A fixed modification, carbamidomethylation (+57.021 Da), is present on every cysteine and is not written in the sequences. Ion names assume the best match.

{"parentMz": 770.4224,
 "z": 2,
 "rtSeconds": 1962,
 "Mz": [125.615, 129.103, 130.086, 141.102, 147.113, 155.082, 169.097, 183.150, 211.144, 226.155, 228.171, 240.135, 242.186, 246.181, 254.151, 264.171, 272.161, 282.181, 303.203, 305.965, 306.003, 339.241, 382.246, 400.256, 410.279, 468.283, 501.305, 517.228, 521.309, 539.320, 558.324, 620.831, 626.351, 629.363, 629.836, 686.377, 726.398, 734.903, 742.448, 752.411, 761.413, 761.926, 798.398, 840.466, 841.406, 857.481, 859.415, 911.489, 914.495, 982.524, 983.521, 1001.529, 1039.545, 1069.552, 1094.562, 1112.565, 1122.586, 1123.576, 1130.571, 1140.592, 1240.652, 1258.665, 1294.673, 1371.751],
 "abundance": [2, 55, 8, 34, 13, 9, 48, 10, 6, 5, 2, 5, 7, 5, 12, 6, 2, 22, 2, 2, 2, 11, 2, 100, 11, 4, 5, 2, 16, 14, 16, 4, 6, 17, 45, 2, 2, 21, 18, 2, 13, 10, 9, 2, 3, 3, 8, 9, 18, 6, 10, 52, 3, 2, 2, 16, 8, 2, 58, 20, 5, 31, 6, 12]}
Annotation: 147.113 = y1, 246.181 = y2, 303.203 = y3, 400.256 = y4, 501.305 = y5, 558.324 = y6, 629.363 = y7, 742.448 = y8, 857.481 = y9, 914.495 = y10, 1001.529 = y11, 1130.571 = y12, 1258.665 = y13, 629.836 = y13^2, 1371.751 = y14, 686.377 = y14^2, 734.903 = y15^2, 169.097 = b2, 282.181 = b3, 410.279 = b4, 539.320 = b5, 626.351 = b6, 798.398 = b8, 911.489 = b9, 982.524 = b10, 1039.545 = b11, 1140.592 = b12, 1294.673 = b14, 129.103 = y1-H2O, 130.086 = y1-NH3, 228.171 = y2-H2O, 382.246 = y4-H2O, 983.521 = y11-H2O, 1112.565 = y12-H2O, 1240.652 = y13-H2O, 620.831 = y13-H2O^2, 726.398 = y15-NH3^2, 264.171 = b3-H2O, 521.309 = b5-H2O, 1122.586 = b12-H2O, 141.102 = a2, 761.413 = prec-H2O^2, 155.082 = internal PG, 183.150 = internal PI-CO, 211.144 = internal PI, 242.186 = internal IK, 254.151 = internal PGV, 339.241 = internal PIK, 468.283 = internal PIKE
Top candidate: APIKESGDIAGTPGVK (confidence 99%)
PTMs: none | Monoisotopic mass: 1538.8304 Da | Share of listed intensity explained: 94% | Protein match: Phosphate propanoyltransferase (CD630_26830, Q183B8) | Organism: Clostridioides difficile | Residues the ladder does not order: none

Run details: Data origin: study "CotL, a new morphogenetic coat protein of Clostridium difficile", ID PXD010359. Origin (species): Clostridioides difficile 630. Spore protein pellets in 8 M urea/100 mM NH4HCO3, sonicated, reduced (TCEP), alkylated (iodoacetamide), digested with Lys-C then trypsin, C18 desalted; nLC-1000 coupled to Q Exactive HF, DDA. Conditions of this sample: strain: 630; material: spores; extract: total spore proteins, urea 8 M. Digestion protease: trypsin. Spectra from Q Exactive HF, fragmentation method HCD.